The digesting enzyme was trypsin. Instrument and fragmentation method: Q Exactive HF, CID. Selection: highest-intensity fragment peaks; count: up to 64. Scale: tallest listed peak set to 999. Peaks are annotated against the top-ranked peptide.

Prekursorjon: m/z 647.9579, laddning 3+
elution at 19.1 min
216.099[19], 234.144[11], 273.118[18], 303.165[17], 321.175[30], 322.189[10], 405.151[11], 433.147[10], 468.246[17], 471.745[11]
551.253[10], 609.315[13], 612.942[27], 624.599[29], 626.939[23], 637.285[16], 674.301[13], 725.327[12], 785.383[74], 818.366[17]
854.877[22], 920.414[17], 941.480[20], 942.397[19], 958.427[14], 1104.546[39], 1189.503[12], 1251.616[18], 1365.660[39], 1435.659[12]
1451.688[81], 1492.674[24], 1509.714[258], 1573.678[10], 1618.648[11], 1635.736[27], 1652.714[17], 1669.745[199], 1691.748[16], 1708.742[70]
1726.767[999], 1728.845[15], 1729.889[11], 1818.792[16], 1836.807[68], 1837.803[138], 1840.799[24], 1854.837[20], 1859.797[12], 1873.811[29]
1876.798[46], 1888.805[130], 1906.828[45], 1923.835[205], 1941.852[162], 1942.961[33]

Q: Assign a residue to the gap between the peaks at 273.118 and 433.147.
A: It works out to 160.029, which fits cysteine (C) with carbamidomethylation (residue mass 160.031).

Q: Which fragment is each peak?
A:
234.14	y2 +SK
321.18	y3 +S
468.25	y4 +F
785.38	y7 +PGY
941.48	y8 +R
1104.55	y9 +Y
1251.62	y10 +F
1365.66	y11 +N
1509.71	y13 +GS
1669.75	y14 +C[Carbamidomethyl]
1726.77	y15 +G
1854.84	y16 +Q
216.10	b2 +SQ
273.12	b3 +G
433.15	b4 +C[Carbamidomethyl]
1708.74	b15
854.88	b15^2
303.17	y3-H2O
1435.66	y12-NH3
1492.67	y13-NH3
1652.71	y14-NH3
1836.81	y16-H2O
1837.80	y16-NH3
1941.85	precursor

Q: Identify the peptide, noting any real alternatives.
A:
1. SQGC[Carbamidomethyl]GSNFYRPGYFSSK - near certain, 99%

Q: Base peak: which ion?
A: The identity of the m/z 1726.767 peak is y15: the last 15 residues (GCGSNFYRPGYFSSK), charge 1+.

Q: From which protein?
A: Keratin-associated protein 15-1 (Krtap15-1, Q9QZU5), residues 114 to 130.

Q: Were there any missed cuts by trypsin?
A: No site was missed.